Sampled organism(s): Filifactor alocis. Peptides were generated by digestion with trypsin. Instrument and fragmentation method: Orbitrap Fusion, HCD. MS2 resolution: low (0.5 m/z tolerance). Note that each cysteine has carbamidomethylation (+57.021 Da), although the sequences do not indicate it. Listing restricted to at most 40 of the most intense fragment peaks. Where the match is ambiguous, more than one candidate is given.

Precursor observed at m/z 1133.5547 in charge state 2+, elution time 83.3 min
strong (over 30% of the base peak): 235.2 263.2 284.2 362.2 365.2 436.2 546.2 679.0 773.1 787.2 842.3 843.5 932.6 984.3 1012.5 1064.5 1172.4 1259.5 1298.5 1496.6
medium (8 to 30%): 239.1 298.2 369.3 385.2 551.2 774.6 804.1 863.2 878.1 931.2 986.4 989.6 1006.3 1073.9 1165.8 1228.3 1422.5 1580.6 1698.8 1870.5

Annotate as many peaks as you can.
  284.2 b3
  365.2 y3
  369.3 a4
  436.2 y4
  551.2 y5
  679.0 y6
  842.3 y7
  989.6 b10-H2O
  1012.5 y9
  1172.4 y10
  1259.5 y11
  1422.5 y12
  1580.6 y14
  1698.8 b16-NH3

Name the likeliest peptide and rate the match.
VALISTTGTYSCGLYQDAFAK
Confidence: 99%

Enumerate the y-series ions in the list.
y3, y4, y5, y6, y7, y9, y10, y11, y12 and y14.

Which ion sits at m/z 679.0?
The peak at m/z 679.0 is y6: the last 6 residues (QDAFAK), charge 1+.

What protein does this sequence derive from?
Aspartate racemase (HMPREF0389_01587, D6GTZ7), residues 124 to 144.

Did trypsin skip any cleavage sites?
Zero.